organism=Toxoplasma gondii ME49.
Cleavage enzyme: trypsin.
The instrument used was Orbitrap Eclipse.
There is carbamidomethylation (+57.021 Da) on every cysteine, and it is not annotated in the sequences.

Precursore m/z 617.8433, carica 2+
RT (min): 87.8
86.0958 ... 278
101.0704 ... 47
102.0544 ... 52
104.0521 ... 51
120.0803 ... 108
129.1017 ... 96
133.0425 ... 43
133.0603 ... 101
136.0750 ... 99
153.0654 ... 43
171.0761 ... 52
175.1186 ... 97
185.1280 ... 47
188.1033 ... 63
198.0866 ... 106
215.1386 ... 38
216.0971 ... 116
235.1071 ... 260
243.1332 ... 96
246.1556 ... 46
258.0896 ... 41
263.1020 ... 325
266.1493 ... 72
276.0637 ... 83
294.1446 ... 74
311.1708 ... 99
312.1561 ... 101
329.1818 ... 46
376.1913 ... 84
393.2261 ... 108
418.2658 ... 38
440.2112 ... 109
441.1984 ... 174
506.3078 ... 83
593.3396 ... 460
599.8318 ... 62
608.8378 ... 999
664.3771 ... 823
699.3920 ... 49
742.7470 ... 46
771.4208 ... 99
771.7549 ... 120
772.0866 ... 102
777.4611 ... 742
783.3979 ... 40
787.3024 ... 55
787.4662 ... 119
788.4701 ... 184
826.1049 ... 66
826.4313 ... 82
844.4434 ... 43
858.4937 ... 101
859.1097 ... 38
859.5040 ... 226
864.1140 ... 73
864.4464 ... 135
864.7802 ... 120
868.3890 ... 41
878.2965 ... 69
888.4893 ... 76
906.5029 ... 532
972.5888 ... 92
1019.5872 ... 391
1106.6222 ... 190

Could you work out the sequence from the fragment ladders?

At charge 2+, a precursor m/z of 617.8433 gives a neutral mass of 1233.672 Da.

y ions read from the C-terminal end; the starting point is water plus a proton (19.018):
y1 175.1186: +156.1008 = R
y2 246.1556: +71.0370 = A
y3 393.2261: +147.0705 = F
y4 506.3078: +113.0817 = L/I
y5 593.3396: +87.0318 = S
y6 664.3771: +71.0375 = A
y7 777.4611: +113.0840 = L/I
y8 906.5029: +129.0418 = E
y9 1019.5872: +113.0843 = L/I
y10 1106.6222: +87.0350 = S
From the last y ion to the intact peptide (MH+): 128.06 = Q

With a proton (1.007) as the starting point, the b ladder from the N-terminus reads:
b2 216.0971: +215.0898 = a gap that fits N + T, or Q + S (order open)
b3 329.1818: +113.0847 = L/I

The match is the peptide QSLELASLFAR. Its calculated mass is 1233.672 Da. The ladders do not distinguish L from I.

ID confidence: 99%
Fragment ions: 86.0958: imm L/I, 101.0704: a1, 102.0544: imm E, 120.0803: imm F, 175.1186: y1, 185.1280: internal LA, 188.1033: a2, 198.0866: b2-H2O, 215.1386: internal LE-CO, 216.0971: b2, 243.1332: internal LE, 246.1556: y2, 311.1708: b3-H2O, 312.1561: b3-NH3, 329.1818: b3, 393.2261: y3, 440.2112: b4-H2O, 441.1984: b4-NH3, 506.3078: y4, 593.3396: y5, 608.8378: prec-H2O++, 664.3771: y6, 777.4611: y7, 888.4893: y8-H2O, 906.5029: y8, 1019.5872: y9, 1106.6222: y10